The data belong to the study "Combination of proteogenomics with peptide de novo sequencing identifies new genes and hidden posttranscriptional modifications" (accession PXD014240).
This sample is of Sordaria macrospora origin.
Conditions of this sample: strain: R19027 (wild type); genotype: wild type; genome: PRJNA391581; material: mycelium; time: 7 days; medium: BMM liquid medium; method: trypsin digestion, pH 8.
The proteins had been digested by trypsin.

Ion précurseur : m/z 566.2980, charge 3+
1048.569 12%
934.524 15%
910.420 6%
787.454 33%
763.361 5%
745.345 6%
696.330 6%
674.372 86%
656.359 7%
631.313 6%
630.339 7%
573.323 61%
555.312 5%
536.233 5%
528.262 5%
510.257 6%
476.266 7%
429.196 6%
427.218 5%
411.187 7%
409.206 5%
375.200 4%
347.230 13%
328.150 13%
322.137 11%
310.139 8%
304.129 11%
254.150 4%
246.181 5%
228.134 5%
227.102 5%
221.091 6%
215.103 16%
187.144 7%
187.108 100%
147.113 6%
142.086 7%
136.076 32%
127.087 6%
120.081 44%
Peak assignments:
147.113 y1+ +K
246.181 y2+ +V
347.230 y3+ +T
476.266 y4+ +E
573.323 y5+ +P
674.372 y6+ +T
787.454 y7+ +I
934.524 y8+ +F
1048.569 y9+ +N
215.103 b2+ +DV
536.233 b5+ +YGT
763.361 b7+ +LN
910.420 b8+ +F
555.312 y5-H2O+
656.359 y6-H2O+
631.313 b6-H2O+
745.345 b7-H2O+
187.108 a2+
221.091 YG internal
227.102 PE internal
228.134 LN internal
304.129 YGT-H2O internal
310.139 TPE-H2O internal
322.137 YGT internal
328.150 TPE internal
375.200 LNF internal
427.218 PETV internal
429.196 TPET internal
120.081 imm F
136.076 imm Y
Candidate sequences:
* DVYGTLNFITPETVK (0.99)
Modifications: none
Calculated mass: 1695.8720 Da
Mass error: +0.1 ppm
Bonds covered: 11 of 14
Precursor neutral mass: 1695.872 Da